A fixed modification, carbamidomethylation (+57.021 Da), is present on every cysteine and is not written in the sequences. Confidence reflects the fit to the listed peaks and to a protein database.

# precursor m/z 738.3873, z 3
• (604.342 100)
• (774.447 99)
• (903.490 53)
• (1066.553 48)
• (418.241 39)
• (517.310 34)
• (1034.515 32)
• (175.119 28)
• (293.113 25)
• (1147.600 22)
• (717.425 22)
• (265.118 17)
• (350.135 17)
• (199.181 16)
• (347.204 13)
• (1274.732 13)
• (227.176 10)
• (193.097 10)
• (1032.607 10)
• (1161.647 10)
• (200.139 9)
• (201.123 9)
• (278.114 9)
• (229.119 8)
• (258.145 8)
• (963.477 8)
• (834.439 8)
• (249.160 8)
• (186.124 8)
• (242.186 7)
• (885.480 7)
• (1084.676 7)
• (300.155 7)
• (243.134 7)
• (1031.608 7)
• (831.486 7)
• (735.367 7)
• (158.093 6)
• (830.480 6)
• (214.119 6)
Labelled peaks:
mz,ion
175.119,y1
347.204,y3
418.241,y4
517.310,y5
604.342,y6
717.425,y7
774.447,y8
903.490,y9
1066.553,y10
242.186,b2
735.367,b6
834.439,b7
963.477,b8
1034.515,b9
1147.600,b10
158.093,y1-17
885.480,y9-18
186.124,int(NV-28)
201.123,int(IS)
214.119,int(NV)
229.119,int(VE)
258.145,int(GIS)
265.118,int(EY-28)
278.114,int(YN)
293.113,int(EY)
300.155,int(VEA)
350.135,int(YEG)
Shortlist:
1) LKSEYNVEAIYEGISVATAR (0.99)
Modifications: none | Monoisotopic mass: 2212.1376 Da | Precursor mass error: +1.1 ppm | Share of listed intensity explained: 85% | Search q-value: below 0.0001 | Source protein: Peptide chain release factor 3 (prfC, B6ENF7) | Protein positions: 450-469 | Organism: Aliivibrio salmonicida | Neutral mass: 2212.140 Da

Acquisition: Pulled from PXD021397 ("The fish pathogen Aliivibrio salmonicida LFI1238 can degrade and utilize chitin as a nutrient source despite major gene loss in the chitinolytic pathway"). The origin of the sample is Aliivibrio salmonicida LFI1238. Cleaved with trypsin. Recorded with HCD fragmentation (instrument: Q Exactive).